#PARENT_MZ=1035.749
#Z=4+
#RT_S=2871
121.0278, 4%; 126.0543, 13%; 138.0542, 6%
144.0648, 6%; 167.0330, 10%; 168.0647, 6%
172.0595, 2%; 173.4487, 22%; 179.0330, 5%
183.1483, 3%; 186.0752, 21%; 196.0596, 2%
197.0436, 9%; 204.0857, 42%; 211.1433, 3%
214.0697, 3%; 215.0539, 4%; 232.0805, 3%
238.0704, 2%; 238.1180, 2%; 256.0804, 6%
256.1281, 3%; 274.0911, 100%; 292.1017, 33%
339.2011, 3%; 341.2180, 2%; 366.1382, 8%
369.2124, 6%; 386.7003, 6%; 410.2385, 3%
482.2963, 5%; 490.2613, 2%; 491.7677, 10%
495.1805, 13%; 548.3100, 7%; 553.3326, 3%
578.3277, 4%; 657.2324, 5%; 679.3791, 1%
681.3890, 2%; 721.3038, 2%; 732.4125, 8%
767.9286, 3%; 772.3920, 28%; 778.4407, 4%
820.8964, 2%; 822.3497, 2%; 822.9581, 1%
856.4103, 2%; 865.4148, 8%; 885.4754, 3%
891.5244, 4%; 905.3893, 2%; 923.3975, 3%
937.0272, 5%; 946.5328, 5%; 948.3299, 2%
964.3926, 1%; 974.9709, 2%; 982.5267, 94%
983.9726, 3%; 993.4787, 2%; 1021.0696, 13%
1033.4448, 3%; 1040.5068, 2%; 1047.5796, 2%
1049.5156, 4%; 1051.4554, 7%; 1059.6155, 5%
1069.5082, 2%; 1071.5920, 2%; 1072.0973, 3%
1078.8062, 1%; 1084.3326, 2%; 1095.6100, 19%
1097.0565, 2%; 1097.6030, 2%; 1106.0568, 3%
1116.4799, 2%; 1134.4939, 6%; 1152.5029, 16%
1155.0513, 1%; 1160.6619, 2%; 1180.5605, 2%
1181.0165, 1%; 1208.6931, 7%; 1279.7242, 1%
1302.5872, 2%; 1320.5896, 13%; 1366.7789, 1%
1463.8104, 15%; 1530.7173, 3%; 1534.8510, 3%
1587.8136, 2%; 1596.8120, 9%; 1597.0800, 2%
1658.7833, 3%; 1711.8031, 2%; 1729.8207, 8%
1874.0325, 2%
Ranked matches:
1. IEETTM(+15.99)TTQTPAPIQAPSAILPLPGQSVER with O-linked sugar of composition HexNAc1Hex1NeuAc2 (+947.323 Da) (unlocalised) (confidence 90%)
Neutral mass: 4138.967 Da
Marked peaks: 490.26: y4 | 772.39: y7 | 386.70: y7++ | 885.48: y8 | 982.53: y9 | 491.77: y9++ | 1095.61: y10 | 548.31: y10++ | 1208.69: y11 | 1279.72: y12 | 1463.81: y14 | 732.41: y14++ | 1534.85: y15 | 767.93: y15++ | 937.03: y18++ | 1021.07: y20++ | 1071.59: y21++ | 721.30: b6 | 822.35: b7 | 923.40: b8 | 1051.46: b9 | 1152.50: b10 | 1320.59: b12 | 1530.72: b14 | 1658.78: b15 | 1729.82: b16 | 822.96: y16-H2O++ | 905.39: b8-H2O | 1033.44: b9-H2O | 1134.49: b10-H2O | 1302.59: b12-H2O | 1711.80: b16-H2O | 138.05: ox HexNAc fragment | 144.06: ox HexNAc fragment | 168.06: ox HexNAc-2H2O | 186.08: ox HexNAc-H2O | 204.09: ox HexNAc | 274.09: ox NeuAc-H2O | 292.10: ox NeuAc | 366.14: ox HexHexNAc | 657.23: ox HexHexNAcNeuAc | 1596.81: Y0++ | 183.15: int. PI-CO | 211.14: int. PI | 238.12: int. APS-H2O | 256.13: int. APS | 339.20: int. PIQ | 369.21: int. PSAI | 410.24: int. APIQ | 482.30: int. PSAIL | 578.33: int. PAPIQA | 1072.10: y21++ M+1

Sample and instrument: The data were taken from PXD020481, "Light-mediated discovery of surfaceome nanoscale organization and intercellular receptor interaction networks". Thiorhodamine-coupled holo-transferrin in D2O PBS ± 5 mM biocytin-hydrazide, illuminated at 590 nm for 15 min or kept dark; trypsin digest, C18 cleanup; nanoLC C18 reversed phase, Orbitrap DDA, HCD; open modification search. The sample: organism: Homo sapiens; material: purified holo-transferrin coupled to thiorhodamine singlet oxygen generator; biocytin-hydrazide: none; method: nanoLC reversed phase C18, Orbitrap Fusion Lumos, data-dependent acquisition. The enzyme used for digestion was trypsin. Fragmented by HCD.